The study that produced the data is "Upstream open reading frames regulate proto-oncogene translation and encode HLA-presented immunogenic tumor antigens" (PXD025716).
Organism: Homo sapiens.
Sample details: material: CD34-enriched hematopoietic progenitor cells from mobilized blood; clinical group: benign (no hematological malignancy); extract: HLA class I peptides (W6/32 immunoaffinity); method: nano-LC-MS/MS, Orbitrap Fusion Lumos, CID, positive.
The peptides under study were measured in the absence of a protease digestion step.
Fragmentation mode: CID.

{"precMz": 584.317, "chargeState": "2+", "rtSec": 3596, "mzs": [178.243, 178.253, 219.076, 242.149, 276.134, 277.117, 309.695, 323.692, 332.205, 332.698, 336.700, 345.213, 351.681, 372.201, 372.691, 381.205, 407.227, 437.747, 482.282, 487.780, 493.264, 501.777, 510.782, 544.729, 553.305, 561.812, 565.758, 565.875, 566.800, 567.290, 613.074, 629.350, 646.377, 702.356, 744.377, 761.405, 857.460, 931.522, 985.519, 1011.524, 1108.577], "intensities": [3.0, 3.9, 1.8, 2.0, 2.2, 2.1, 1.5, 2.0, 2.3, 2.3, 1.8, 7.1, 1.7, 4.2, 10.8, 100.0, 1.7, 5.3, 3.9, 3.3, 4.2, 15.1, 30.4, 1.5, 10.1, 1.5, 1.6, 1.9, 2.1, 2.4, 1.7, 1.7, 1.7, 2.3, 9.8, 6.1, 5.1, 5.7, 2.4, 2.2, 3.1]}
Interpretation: RSRVFDLQF
Reliability: 99%
Modifications: none
Chemical formula: C53H82N16O14
Explained intensity: 66%
Bonds covered: 5 of 8
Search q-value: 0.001
Protein: Condensin complex subunit 2 (NCAPH, Q15003)
Observed mass: 1166.619 Da
Fragment ions: 242.149 (int(LQ)); 276.134 (y2-H2O); 277.117 (y2-NH3); 323.692 (b5++); 372.201 (b6-H2O++); 372.691 (b6-NH3++); 381.205 (b6++); 407.227 (y3); 437.747 (b7++); 482.282 (b4-NH3); 493.264 (b8-NH3++); 501.777 (b8++); 629.350 (b5-NH3); 646.377 (b5); 744.377 (b6-NH3); 761.405 (b6); 857.460 (b7-NH3); 985.519 (b8-NH3); 1011.524 (y8)